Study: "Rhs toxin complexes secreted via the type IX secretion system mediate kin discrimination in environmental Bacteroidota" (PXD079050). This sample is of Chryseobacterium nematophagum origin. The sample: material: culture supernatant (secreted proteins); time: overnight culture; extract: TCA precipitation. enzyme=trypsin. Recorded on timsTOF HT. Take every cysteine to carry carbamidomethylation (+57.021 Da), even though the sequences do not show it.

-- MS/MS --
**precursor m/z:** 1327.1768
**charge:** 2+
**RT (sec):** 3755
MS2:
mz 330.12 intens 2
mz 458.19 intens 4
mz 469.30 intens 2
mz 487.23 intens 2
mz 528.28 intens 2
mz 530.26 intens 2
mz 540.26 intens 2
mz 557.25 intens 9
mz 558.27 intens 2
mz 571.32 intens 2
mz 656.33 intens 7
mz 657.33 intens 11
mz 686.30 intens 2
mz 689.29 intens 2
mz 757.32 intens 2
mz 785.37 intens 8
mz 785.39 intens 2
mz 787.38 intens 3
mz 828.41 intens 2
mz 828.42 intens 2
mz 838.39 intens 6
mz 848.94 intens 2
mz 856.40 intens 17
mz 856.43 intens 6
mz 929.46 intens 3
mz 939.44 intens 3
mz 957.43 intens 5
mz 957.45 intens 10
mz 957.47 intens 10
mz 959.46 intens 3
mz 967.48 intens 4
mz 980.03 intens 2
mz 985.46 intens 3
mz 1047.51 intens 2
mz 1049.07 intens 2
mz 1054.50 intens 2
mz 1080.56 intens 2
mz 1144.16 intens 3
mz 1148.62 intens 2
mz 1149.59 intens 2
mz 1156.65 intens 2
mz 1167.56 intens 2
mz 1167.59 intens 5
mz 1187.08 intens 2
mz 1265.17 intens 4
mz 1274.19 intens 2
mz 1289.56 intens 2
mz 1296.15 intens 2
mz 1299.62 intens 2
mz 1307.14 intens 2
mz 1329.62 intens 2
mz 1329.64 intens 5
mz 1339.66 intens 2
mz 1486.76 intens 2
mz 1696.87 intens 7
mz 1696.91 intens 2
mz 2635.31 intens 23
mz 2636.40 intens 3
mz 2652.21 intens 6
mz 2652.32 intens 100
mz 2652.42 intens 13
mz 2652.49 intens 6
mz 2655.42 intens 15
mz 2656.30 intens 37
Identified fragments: {"967.48": "y9", "1080.56": "y10 +I", "1339.66": "y13 +TSA", "1486.76": "y14 +F", "1696.87": "y16 +PI", "848.94": "y16++", "458.19": "b5", "557.25": "b6 +V", "656.33": "b7 +V", "785.37": "b8 +E", "856.40": "b9 +A", "957.45": "b10 +T", "1054.50": "b11 +P", "1167.59": "b12 +I", "838.39": "b9-H2O", "939.44": "b10-H2O", "1149.59": "b12-H2O", "828.41": "a9", "929.46": "a10"}
Shortlist:
  AAEDAVVEATPIFTSAITSMTITDAK (90%)
Precursor error: +7.0 ppm
Share of listed intensity explained: 24%
Backbone bonds with an ion: 11 of 25
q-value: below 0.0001
Measured neutral mass: 2652.339 Da